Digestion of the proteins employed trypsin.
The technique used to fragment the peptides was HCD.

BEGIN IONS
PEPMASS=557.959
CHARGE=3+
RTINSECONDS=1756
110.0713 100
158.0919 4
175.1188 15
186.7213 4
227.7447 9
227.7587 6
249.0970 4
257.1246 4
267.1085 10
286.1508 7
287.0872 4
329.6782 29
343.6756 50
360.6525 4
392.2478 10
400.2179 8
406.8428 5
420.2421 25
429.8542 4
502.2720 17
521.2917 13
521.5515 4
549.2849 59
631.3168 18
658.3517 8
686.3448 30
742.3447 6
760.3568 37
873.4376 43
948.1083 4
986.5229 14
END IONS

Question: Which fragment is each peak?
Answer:
m/z 175.12: y1
m/z 502.27: y4
m/z 631.32: y5
m/z 760.36: y6
m/z 873.44: y7
m/z 986.52: y8
m/z 420.24: b1
m/z 549.28: b2
m/z 686.34: b3
m/z 343.68: b3++
m/z 400.22: b4++
m/z 158.09: y1-NH3
m/z 286.15: y2-NH3
m/z 742.34: y6-H2O
m/z 392.25: a1
m/z 521.29: a2
m/z 658.35: a3
m/z 249.10: int(EH-H2O)
m/z 257.12: int(QQ)
m/z 267.11: int(EH)
m/z 110.07: Imm-H

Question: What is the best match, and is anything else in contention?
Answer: [+304.2071]-DEHLLEEAQQR - 99%

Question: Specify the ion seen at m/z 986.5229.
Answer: The signal at m/z 986.5229 is annotated y8: the last 8 residues (LLEEAQQR), charge 1+.

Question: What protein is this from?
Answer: Protein Shroom2 (SHROOM2, Q13796), residues 1354 to 1364.

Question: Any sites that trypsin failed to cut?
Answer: No.